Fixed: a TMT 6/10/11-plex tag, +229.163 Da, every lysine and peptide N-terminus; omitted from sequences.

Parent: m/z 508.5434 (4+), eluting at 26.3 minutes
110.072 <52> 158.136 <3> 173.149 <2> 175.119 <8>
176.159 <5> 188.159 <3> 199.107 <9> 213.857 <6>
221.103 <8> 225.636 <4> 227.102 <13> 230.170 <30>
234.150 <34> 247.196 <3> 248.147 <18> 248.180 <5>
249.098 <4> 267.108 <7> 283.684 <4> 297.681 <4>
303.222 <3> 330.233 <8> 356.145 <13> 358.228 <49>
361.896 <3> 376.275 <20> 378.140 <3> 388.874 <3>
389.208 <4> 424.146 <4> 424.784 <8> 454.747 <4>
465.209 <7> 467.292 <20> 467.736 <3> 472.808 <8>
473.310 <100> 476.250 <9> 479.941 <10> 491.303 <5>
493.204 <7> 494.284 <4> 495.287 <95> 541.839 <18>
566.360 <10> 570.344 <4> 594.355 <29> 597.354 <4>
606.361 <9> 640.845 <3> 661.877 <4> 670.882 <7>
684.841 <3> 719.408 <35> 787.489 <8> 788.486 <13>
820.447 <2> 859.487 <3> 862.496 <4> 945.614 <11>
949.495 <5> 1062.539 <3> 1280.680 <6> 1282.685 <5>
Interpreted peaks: 376.28 y1, 491.30 y2, 424.78 y3++, 945.61 y4, 473.31 y4++, 541.84 y5++, 606.36 y6++, 670.88 y7++, 719.41 y8++, 479.94 y8+++, 358.23 b1, 495.29 b2, 248.15 b2++, 594.36 b3, 297.68 b3++, 820.45 b5, 949.50 b6, 597.35 y6-H2O++, 661.88 y7-H2O++, 330.23 a1, 467.29 a2, 566.36 a3, 199.11 int. PE-CO, 227.10 int. PE, 249.10 int. EH-H2O, 267.11 int. EH, 356.15 int. PEE, 493.20 int. PEEH, 570.34 int. PKD, 110.07 imm(H), 230.17 intact tag
Best candidate: QHVPEEHPKDK, confident, 99%
Elemental formula: C82[13C]12H150N21[15N]3O25; Calculated mass: 2030.1518 Da; Share of listed intensity explained: 76%; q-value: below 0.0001; From protein: Protein unc-45 homolog B (UNC45B, F7AY21); Position in protein: 604-614; Taxon: Equus caballus; Order taken from the database: none

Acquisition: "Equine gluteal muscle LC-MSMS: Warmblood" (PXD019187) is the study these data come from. The biological source of the sample is Equus caballus. The sample: strain: Warmblood; material: gluteus medius muscle; mixed groups: myofibrillar myopathy and control horses in one TMT10 set; extract: RIPA buffer protein extract, tryptic peptides. The proteins had been digested by trypsin. Spectrometer: Q Exactive HF.